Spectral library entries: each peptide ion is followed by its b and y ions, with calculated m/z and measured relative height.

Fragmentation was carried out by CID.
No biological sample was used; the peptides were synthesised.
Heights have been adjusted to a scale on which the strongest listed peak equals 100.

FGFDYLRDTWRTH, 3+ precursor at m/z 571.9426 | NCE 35
205.097 6 b2
350.680 5 y5 2+
352.166 2 b3
413.226 2 y3
450.224 1 b7 2+
467.193 6 b4
486.244 6 y7 2+
507.738 2 b8 2+
542.786 12 y8 2+
558.261 4 b9 2+
599.305 5 y4
624.318 19 y9 2+
630.256 1 b5
681.831 50 y10 2+
700.353 3 y5
729.352 1 b11 2+
743.340 2 b6
755.365 95 y11 2+
779.875 6 b12 2+
783.876 100 y12 2+
815.379 2 y6
1014.468 2 b8

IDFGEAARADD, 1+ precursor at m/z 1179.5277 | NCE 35
618.284 5 y6
860.426 3 b8
931.463 1 b9
951.417 100 y9
1046.490 36 b10

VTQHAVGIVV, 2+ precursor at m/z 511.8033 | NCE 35
217.155 32 y2
387.260 5 y4
403.730 22 b8 2+
453.264 81 b9 2+
462.269 2 y9 2+
486.329 1 y5
537.278 2 b5
636.346 14 b6
693.368 2 b7
694.425 1 y7
806.452 100 b8
822.483 2 y8
905.520 13 b9

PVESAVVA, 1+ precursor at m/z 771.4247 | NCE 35
326.171 18 b3
413.203 4 b4
484.240 22 b5
575.304 2 y6
583.309 100 b6
682.377 97 b7

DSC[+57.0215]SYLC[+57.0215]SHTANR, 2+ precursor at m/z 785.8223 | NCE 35
289.162 7 y2
343.172 3 y6 2+
360.199 11 y3
363.097 6 b3
423.188 3 y7 2+
450.129 8 b4
461.247 43 y4
479.730 7 y8 2+
561.261 10 y9 2+
598.306 28 y5
604.777 7 y10 2+
606.226 4 b10 2+
613.192 12 b5
684.793 17 y11 2+
685.338 81 y6
698.766 6 b12 2+
726.276 17 b6
728.309 100 y12 2+
845.368 96 y7
886.307 8 b7
958.452 93 y8
973.339 3 b8
1110.398 19 b9
1121.516 21 y9
1208.548 22 y10
1211.446 18 b10
1282.483 6 b11
1368.578 3 y11
1396.526 11 b12

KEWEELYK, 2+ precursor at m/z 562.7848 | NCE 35
258.145 5 b2
310.176 13 y2
423.260 17 y3
444.224 2 b3
552.303 17 y4
573.267 3 b4
681.345 13 y5
702.309 10 b5
815.393 21 b6
867.425 78 y6
978.457 38 b7
996.467 100 y7

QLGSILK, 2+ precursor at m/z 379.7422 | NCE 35
147.113 12 y1
242.150 23 b2
260.197 7 y2
299.171 5 b3
315.713 73 y6 2+
373.281 8 y3
460.313 10 y4
499.287 4 b5
517.334 100 y5
612.372 14 b6
630.419 48 y6

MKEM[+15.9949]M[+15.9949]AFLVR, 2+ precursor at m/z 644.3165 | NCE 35
260.143 33 b2
274.187 11 y2
387.271 33 y3
389.185 33 b3
534.340 33 y4
578.796 78 y9 2+
605.377 33 y5
752.412 22 y6
899.448 33 y7
901.362 22 b7
1028.490 100 y8
1113.514 33 b9

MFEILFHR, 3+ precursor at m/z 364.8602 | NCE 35
175.119 1 y1
230.127 2 y3 2+
279.116 6 b2
286.669 9 y4 2+
312.178 3 y2
343.211 5 y5 2+
408.159 18 b3
459.246 6 y3
481.266 100 y7 2+
521.243 2 b4
572.330 3 y4
685.414 2 y5

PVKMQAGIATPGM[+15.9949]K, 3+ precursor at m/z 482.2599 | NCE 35
197.128 8 b2
224.615 7 y4 2+
275.139 6 y5 2+
292.665 1 b5 2+
294.148 4 y2
310.657 3 y6 2+
325.223 4 b3
328.183 11 b6 2+
351.170 6 y3
356.694 12 b7 2+
367.199 4 y7 2+
395.710 3 y8 2+
413.236 56 b8 2+
431.229 4 y9 2+
448.222 89 y4
456.264 7 b4
499.279 7 b10 2+
549.270 53 y5
560.778 3 y11 2+
576.316 4 b12 2+
584.323 12 b5
620.307 100 y6
624.826 46 y12 2+
649.833 4 b13 2+
655.360 10 b6
674.360 22 y13 2+
712.381 18 b7
733.391 11 y7
790.413 14 y8
825.465 12 b8
861.450 3 y9
896.502 3 b9

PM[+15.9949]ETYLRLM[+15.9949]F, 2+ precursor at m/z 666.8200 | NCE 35
245.095 29 b2
313.122 11 y2
374.138 21 b3
426.206 11 y3
454.221 7 b7 2+
475.186 14 b4
510.763 7 b8 2+
544.776 4 y8 2+
582.307 46 y4
584.280 100 b9 2+
618.294 11 y9 2+
638.249 21 b5
695.391 46 y5
751.333 11 b6
858.454 50 y6
907.434 29 b7
959.502 54 y7
1020.518 18 b8
1088.544 93 y8
1235.580 11 y9

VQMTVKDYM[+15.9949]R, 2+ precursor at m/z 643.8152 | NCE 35
228.134 45 b2
322.154 3 y2
344.197 3 b6 2+
359.175 13 b3
364.673 2 y5 2+
401.710 2 b7 2+
414.208 5 y6 2+
460.222 17 b4
464.731 8 y7 2+
483.242 2 b8 2+
485.218 91 y3
530.252 79 y8 2+
556.759 2 b9 2+
559.291 29 b5
594.281 62 y9 2+
600.245 78 y4
687.386 4 b6
728.340 100 y5
802.413 94 b7
827.408 48 y6
928.456 72 y7
965.476 4 b8
1059.496 95 y8
1112.511 8 b9